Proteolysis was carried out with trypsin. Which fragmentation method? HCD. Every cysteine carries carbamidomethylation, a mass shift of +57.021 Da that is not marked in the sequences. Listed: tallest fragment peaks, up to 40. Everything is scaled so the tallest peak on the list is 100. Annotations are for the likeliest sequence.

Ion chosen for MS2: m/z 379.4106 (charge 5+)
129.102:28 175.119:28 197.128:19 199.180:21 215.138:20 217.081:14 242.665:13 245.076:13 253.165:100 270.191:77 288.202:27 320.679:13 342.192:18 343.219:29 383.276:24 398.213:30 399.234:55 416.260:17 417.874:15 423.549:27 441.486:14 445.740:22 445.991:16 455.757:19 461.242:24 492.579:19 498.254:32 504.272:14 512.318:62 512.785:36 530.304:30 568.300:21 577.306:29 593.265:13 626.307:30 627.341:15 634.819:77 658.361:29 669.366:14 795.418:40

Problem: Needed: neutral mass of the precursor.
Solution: First m/z − 1.00728, then × 5: 1892.017 Da.

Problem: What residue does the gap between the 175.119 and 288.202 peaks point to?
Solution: Difference 113.083, in line with leucine or isoleucine (L/I) (residue mass 113.084).

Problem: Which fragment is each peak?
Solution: 175.119 = y1 | 217.081 = int DE-28 | 245.076 = int DE | 253.165 = b2-17 | 270.191 = b2 | 288.202 = y2 | 342.192 = y8^3 | 383.276 = b3 | 398.213 = y6^2 | 399.234 = y3-17 | 416.260 = y3 | 423.549 = y10^3 | 461.242 = y11^3 | 504.272 = y8-17^2 | 512.318 = b4 | 512.785 = y8^2 | 530.304 = y4 | 568.300 = y9-18^2 | 577.306 = y9^2 | 626.307 = y10-17^2 | 634.819 = y10^2 | 658.361 = y5 | 795.418 = y6

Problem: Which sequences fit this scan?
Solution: LRLELDETKHQNQLR, probability 99%